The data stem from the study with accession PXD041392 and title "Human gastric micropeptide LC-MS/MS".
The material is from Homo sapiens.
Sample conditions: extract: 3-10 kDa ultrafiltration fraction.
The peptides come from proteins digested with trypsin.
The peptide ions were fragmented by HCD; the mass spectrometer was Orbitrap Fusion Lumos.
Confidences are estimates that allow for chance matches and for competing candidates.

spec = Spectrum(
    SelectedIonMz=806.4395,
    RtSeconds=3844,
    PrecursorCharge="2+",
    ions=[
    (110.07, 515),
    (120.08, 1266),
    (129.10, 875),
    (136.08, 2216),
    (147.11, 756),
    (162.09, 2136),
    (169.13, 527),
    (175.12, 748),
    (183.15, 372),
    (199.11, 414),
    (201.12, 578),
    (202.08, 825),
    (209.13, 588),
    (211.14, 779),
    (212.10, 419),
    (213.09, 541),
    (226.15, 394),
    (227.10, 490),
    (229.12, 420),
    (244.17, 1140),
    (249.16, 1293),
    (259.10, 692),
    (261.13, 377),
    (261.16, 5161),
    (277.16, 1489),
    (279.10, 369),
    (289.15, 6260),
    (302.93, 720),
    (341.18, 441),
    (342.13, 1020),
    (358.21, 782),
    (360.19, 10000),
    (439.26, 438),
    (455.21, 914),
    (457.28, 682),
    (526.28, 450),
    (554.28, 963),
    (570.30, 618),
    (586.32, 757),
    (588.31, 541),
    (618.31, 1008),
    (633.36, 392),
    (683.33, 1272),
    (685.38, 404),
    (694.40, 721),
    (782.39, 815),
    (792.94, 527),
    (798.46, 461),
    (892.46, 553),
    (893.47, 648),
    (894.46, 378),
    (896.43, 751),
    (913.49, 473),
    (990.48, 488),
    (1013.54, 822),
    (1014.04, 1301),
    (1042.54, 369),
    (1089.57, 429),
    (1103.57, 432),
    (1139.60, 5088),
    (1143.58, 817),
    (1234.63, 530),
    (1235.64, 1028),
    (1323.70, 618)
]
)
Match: [+26.0157]-VYALPEDLVEVNPK
How sure: good
Theoretical neutral mass: 1610.8556 Da; Protein match: Plastin-2 (LCP1, P13796); Position in protein: 597-610; Residues whose order the peaks leave open: V1-Y2
Marked peaks: b3 at 360.19 | b2 at 289.15 | a2 at 261.16 | y10 at 1139.60 | imm Y at 136.08 | internal PEDLVE at 683.33 | y2 at 244.17 | y11-17 at 1235.64 | internal PED at 342.13 | internal PEDLV at 554.28 | internal LPED at 455.21 | y1-18 at 129.10 | y3 at 358.21 | internal LP at 211.14 | y5 at 586.32 | y1 at 147.11 | y4 at 457.28 | y10^2 at 570.30 | y12 at 1323.70 | internal DL-28 at 201.12 | internal PE at 227.10 | y8 at 913.49 | y7 at 798.46 | y3-17 at 341.18 | internal DL at 229.12 | internal NP at 212.10 | internal PE-28 at 199.11 | y6 at 685.38 | y2-18 at 226.15 | internal LP-28 at 183.15 | y9 at 1042.54